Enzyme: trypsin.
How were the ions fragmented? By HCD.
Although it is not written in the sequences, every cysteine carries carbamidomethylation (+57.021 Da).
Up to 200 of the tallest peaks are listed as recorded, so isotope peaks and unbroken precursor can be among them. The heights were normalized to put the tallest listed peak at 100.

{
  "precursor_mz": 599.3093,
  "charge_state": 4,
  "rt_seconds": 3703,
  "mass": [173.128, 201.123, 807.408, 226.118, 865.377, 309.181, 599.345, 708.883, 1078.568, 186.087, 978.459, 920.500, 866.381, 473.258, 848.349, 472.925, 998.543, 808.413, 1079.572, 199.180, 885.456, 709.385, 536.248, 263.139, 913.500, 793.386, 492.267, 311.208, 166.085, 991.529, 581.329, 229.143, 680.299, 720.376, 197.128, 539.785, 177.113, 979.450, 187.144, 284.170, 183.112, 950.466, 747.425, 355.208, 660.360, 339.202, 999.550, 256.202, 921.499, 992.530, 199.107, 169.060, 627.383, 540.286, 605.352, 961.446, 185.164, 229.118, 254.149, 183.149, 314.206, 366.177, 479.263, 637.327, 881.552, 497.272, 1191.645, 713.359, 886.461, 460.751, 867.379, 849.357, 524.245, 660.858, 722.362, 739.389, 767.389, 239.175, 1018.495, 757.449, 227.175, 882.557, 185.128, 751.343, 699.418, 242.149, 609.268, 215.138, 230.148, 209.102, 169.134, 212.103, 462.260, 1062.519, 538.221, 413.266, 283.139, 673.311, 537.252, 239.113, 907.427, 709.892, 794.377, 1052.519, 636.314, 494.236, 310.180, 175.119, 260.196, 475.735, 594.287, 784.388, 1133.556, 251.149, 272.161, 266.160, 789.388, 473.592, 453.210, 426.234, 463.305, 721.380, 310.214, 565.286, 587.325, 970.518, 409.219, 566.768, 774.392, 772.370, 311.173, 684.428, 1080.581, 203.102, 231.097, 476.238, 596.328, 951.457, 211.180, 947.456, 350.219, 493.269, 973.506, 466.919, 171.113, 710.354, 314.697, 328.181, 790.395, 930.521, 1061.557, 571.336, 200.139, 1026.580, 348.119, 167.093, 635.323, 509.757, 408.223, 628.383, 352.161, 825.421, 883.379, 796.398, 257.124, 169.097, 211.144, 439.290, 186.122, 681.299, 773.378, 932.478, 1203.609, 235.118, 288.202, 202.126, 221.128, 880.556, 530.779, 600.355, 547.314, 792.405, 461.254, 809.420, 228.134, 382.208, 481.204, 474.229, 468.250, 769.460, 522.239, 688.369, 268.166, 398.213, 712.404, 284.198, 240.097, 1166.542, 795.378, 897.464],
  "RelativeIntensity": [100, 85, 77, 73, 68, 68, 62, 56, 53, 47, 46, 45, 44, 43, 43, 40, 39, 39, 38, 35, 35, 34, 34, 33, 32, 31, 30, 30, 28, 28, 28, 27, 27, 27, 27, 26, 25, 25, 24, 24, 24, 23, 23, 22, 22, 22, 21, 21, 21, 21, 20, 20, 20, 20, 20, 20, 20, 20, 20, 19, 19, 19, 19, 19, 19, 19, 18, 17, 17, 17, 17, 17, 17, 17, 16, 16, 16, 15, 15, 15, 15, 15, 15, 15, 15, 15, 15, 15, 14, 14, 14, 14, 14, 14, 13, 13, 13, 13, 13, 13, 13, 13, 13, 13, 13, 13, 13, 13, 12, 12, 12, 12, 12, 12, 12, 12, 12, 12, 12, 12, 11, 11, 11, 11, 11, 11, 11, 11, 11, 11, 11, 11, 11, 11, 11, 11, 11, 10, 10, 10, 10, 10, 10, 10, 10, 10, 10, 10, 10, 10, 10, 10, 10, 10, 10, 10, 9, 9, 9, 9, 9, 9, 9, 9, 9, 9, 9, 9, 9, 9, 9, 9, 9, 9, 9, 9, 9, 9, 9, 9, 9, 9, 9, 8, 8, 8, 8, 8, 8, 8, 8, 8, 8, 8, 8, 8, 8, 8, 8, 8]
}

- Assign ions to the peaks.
  284.17 y2 +HK | 355.21 y3 +A | 492.27 y4 +H | 605.35 y5 +L | 720.38 y6 +D | 807.41 y7 +S | 920.50 y8 +L | 460.75 y8 2+ | 991.53 y9 +A | 1078.57 y10 +S | 539.79 y10 2+ | 1191.65 y11 +L | 596.33 y11 2+ | 660.36 y13 2+ +GA | 708.88 y14 2+ +P | 472.93 y14 3+ | 186.09 b2 +AN | 257.12 b3 +A | 522.24 b6 +AGH | 635.32 b7 +L | 865.38 b9 +DD | 978.46 b10 +L | 566.77 b12 2+ +PG | 266.16 y2-H2O | 530.78 y10-H2O 2+ | 587.33 y11-H2O 2+ | 169.06 b2-NH3 | 239.11 b3-H2O | 240.10 b3-NH3 | 848.35 b9-NH3 | 950.47 a10 | 226.12 int PGA | 242.15 int GAL | 254.15 int ALS-H2O | 268.17 int LPG | 272.16 int ALS | 339.20 int LPGA | 366.18 int HLD | 426.23 int PGALS | 453.21 int SDLH | 481.20 int HLDD | 497.27 int PGALSA | 461.25 y8 2+ isotope | 473.26 y14 3+ isotope | 473.59 y14 3+ 2nd isotope | 493.27 y4 isotope | 540.29 y10 2+ isotope | 660.86 y13 2+ isotope | 709.39 y14 2+ isotope | 709.89 y14 2+ 2nd isotope | 721.38 y6 isotope | 808.41 y7 isotope | 809.42 y7 2nd isotope | 849.36 b9-NH3 isotope | 866.38 b9 isotope | 867.38 b9 2nd isotope | 921.50 y8 isotope | 992.53 y9 isotope | 1079.57 y10 isotope | 1080.58 y10 2nd isotope

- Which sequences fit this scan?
  ANAAGHLDDLPGALSALSDLHAHK
Est. probability: 99%

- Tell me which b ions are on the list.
  b2, b3, b6, b7, b9, b10 and b12.

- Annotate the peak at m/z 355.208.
  m/z 355.208 is labelled y3, which refers to the last 3 residues (AHK), charge 1+.

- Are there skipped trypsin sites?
  No.